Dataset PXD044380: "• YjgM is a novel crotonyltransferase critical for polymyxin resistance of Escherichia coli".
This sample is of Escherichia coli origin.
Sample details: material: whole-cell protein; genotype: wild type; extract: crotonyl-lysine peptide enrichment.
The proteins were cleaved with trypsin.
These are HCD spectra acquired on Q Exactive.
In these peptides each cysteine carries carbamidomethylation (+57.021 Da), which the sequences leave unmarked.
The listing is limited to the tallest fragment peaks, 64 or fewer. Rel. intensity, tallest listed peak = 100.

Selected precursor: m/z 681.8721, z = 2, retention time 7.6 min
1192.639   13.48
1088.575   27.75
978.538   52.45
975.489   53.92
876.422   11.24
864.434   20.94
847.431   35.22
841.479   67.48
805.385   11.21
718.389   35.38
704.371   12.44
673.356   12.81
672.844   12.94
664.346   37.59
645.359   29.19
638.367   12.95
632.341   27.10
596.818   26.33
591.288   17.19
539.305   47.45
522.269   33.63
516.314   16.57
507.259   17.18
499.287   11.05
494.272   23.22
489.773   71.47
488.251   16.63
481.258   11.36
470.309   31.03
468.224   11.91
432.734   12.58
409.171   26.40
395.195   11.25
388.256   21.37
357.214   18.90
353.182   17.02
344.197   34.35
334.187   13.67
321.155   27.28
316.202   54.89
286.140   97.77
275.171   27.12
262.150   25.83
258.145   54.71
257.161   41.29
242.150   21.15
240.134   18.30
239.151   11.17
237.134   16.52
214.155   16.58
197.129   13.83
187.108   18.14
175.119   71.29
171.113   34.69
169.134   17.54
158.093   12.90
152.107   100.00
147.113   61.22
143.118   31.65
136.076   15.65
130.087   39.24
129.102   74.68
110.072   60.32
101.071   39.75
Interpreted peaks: imm. Q = 101.07 | imm. H = 110.07 | y1-H2O = 129.10 | y1-NH3 = 130.09 | a2 = 143.12 | y1 = 147.11 | b2 = 171.11 | QL-CO internal = 214.16 | VH internal = 237.13 | QL internal = 242.15 | y2-H2O = 257.16 | a3 = 258.15 | y2 = 275.17 | b3 = 286.14 | HK[Crotonyl] internal = 334.19 | y3 = 388.26 | y7-NH3 2+ = 481.26 | b8 2+ = 488.25 | y7 2+ = 489.77 | a5 = 494.27 | y4-NH3 = 499.29 | y4 = 516.31 | b5 = 522.27 | y8 2+ = 539.31 | HK[Crotonyl]EQ internal = 591.29 | y9 2+ = 596.82 | y10 2+ = 632.34 | y5 = 645.36 | prec-NH3 2+ = 673.36 | b6 = 718.39 | y6 = 841.48 | b7 = 847.43 | b8 = 975.49 | y7 = 978.54 | b9 = 1088.58 | y9 = 1192.64
Candidates, best first:
1) VADVHK[Crotonyl]EQLQK [confident]
Mods: crotonylation on K6
Error: -0.5 ppm
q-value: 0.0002
Protein's organism: Escherichia coli
Residues the ladder does not order: none